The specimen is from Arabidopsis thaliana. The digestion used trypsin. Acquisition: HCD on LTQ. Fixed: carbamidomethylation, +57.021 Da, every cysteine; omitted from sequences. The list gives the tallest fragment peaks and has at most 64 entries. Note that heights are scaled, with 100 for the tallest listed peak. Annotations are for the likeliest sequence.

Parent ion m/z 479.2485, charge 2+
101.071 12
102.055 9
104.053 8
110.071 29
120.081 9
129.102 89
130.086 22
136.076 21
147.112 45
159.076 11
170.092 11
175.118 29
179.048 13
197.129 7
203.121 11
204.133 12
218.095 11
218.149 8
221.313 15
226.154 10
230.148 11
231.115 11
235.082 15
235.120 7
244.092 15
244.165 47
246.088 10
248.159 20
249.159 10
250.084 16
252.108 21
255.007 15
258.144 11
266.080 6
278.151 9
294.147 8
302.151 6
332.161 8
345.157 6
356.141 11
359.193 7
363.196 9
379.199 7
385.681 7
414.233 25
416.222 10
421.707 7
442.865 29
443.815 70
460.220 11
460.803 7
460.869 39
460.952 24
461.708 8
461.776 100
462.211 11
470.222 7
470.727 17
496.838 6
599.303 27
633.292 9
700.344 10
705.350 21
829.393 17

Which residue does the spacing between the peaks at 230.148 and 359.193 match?
The two peaks differ by 129.045; this matches glutamate (E), residue mass 129.043.

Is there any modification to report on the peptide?
No.

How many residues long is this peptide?
Number of residues: 8.

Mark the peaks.
y1 147.11 | y2 244.17 | y5 599.30 | y7 829.39 | b2 230.15 | b3 359.19 | y1-H2O 129.10 | y1-NH3 130.09 | y2-H2O 226.15 | imm. E 102.06

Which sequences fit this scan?
- KTEPEEPK	fairly high, 95%

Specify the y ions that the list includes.
y1, y2, y5 and y7.

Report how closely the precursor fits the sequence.
The m/z should be 479.2480 in theory, so the error is +1.0 ppm.

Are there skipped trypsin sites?
Yes, 1; the enzyme did not cut after K1.

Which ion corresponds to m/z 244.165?
That peak, m/z 244.165, is y2: the last 2 residues (PK), charge 1+.